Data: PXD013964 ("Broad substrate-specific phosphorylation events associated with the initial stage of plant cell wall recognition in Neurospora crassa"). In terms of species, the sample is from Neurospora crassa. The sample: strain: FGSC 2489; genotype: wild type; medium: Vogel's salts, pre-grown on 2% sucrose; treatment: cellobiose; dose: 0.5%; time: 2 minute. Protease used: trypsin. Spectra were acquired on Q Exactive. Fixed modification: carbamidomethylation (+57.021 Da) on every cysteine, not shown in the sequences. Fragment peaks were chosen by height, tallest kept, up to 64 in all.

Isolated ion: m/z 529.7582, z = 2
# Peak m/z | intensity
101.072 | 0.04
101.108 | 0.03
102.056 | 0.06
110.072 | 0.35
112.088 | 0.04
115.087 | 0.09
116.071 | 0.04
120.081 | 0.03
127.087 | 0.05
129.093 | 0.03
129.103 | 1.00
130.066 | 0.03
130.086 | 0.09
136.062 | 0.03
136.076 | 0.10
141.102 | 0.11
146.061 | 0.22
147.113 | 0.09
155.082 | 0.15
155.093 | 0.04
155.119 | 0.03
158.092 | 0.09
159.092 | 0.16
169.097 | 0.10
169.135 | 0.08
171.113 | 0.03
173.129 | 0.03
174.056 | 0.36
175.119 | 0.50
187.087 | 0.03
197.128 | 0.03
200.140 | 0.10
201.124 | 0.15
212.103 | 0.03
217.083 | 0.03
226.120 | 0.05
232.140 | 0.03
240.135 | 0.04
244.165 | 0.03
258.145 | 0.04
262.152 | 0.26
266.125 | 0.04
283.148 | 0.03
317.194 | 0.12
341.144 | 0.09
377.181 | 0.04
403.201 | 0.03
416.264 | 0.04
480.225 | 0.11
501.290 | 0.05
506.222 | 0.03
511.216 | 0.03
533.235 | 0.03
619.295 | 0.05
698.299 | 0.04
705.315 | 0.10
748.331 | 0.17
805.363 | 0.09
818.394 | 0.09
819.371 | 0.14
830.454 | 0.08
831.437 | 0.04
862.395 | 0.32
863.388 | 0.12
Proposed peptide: VPGGEIEDSR - confident
Modified residues: none | Error: -2.0 ppm | Matched intensity: 27% | Bonds covered: 8 of 9 | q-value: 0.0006 | Measured neutral mass: 1057.502 Da | Residues the ladder does not order: G4-E5
Fragment annotation: 175.119 (y1), 262.152 (y2), 377.181 (y3), 506.222 (y4), 619.295 (y5), 805.363 (y7), 862.395 (y8), 480.225 (y9++), 197.128 (b2), 158.092 (y1-NH3), 169.135 (a2), 212.103 (int. PGG), 341.144 (int. PGGE), 102.056 (immonium E), 112.088 (immonium R-NH3)